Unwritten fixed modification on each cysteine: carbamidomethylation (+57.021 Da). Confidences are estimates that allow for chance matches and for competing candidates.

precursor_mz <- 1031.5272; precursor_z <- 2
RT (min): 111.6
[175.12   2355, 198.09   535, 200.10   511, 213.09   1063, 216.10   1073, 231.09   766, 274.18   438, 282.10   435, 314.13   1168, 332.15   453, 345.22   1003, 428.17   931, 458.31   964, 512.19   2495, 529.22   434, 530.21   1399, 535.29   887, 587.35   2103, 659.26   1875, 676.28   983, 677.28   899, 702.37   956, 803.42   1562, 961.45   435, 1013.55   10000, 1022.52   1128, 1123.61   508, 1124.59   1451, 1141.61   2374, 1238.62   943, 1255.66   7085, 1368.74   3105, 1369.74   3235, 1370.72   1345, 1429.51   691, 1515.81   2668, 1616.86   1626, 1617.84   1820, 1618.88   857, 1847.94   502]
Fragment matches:
| m/z | ion |
|---|---|
| 175.12 | y1 +R |
| 274.18 | y2 +V |
| 345.22 | y3 +A |
| 458.31 | y4 +L |
| 587.35 | y5 +E |
| 702.37 | y6 +D |
| 803.42 | y7 +T |
| 1013.55 | y9 +PI |
| 1141.61 | y10 +Q |
| 1255.66 | y11 +N |
| 1368.74 | y12 +I |
| 1515.81 | y13 +F |
| 1616.86 | y14 +T |
| 216.10 | b2 +QS |
| 1123.61 | y10-H2O |
| 1124.59 | y10-NH3 |
| 1238.62 | y11-NH3 |
| 198.09 | b2-H2O |
| 428.17 | b4-H2O |
| 529.22 | b5-H2O |
| 530.21 | b5-NH3 |
| 676.28 | b6-H2O |
| 677.28 | b6-NH3 |
| 1022.52 | prec-H2O++ |
| 314.13 | int TET-H2O |
| 332.15 | int TET |
| 1369.74 | y12 isotope |
Best hit: QSTETFINQPITDELAVR
Confidence in the match: high
Modified residues: none
Chemical formula: C89H144N24O32
Calculated monoisotopic mass: 2061.0378 Da
Share of listed intensity explained: 79%
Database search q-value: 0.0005
Precursor neutral mass: 2061.040 Da
Order not fixed by the main ion series: Q1-S2, T3-E4, P10-I11

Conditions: Cleavage enzyme: trypsin. The instrument in this experiment was Q Exactive; ions were fragmented by HCD.